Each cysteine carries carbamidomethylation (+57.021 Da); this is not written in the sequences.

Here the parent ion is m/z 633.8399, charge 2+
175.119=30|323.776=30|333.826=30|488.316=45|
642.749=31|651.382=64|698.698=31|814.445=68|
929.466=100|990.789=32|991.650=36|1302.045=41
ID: (pyro)-QILDYYSIIR (confidence 99%)
Mods: cyclisation to pyroglutamate on the N-terminus; Formula: C60H91N13O17; Theoretical neutral mass: 1265.6656 Da; Error: -0.3 ppm; Bonds covered: 5 of 9; Source protein: Phosphatidylinositol 3,4,5-trisphosphate 3-phosphatase and dual-specificity protein phosphatase daf-18 (daf-18, G5EE01); Location: 195-204; Organism: Caenorhabditis elegans
Interpreted peaks: 929.466 = y7 | 814.445 = y6 | 651.382 = y5 | 488.316 = y4 | 175.119 = y1

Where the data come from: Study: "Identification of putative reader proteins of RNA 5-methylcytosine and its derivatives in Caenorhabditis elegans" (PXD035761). This sample is of Caenorhabditis elegans origin. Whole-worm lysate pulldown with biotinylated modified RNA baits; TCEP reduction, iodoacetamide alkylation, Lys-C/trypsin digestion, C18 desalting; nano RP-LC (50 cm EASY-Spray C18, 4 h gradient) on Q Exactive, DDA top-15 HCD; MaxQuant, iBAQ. Recorded for this sample: material: whole worm lysate, RNA bait pulldown; time: gravid adult; medium: NGM plates with E. coli HB101. Proteins were digested with trypsin. MS instrument: Q Exactive. Fragment peaks have been charge-reduced to 1+ wherever their charge could be determined.